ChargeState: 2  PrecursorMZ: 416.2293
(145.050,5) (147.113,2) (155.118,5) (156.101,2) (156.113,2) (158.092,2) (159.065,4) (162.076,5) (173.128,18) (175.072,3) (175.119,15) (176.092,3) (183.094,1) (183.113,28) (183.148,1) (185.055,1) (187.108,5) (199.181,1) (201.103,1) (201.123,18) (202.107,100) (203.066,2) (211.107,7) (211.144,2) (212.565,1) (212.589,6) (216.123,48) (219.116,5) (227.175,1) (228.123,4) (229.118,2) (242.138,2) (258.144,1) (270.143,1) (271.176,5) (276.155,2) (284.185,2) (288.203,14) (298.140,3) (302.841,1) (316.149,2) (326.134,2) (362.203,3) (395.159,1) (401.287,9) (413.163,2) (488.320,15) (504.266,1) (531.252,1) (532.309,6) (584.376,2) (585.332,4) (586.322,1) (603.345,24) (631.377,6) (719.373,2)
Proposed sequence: EVSDLIR [65%] or VESDILR [25%]
The fragments do not clearly separate these candidates.
Neutral mass: 830.444 Da
What each peak is, assuming the first:
y1 175.119
y2 288.203
y3 401.287
y5 603.345
b2 229.118
b3 316.149
y1-NH3 158.092
y2-NH3 271.176
y5-H2O 585.332
y5-NH3 586.322
b2-H2O 211.107
b3-H2O 298.140
b4-H2O 413.163
a2 201.123

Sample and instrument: Organism(s): Homo sapiens. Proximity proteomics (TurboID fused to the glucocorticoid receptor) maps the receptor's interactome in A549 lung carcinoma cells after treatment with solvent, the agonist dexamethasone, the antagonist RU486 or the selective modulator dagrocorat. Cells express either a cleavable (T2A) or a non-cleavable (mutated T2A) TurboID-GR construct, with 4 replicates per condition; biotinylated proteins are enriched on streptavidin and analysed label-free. Conditions of this sample: strain: A549; material: cells; extract: streptavidin pull-down of biotinylated proteins. Enzyme used for proteolysis: trypsin. Instrument: Q Exactive HF; fragmentation: HCD.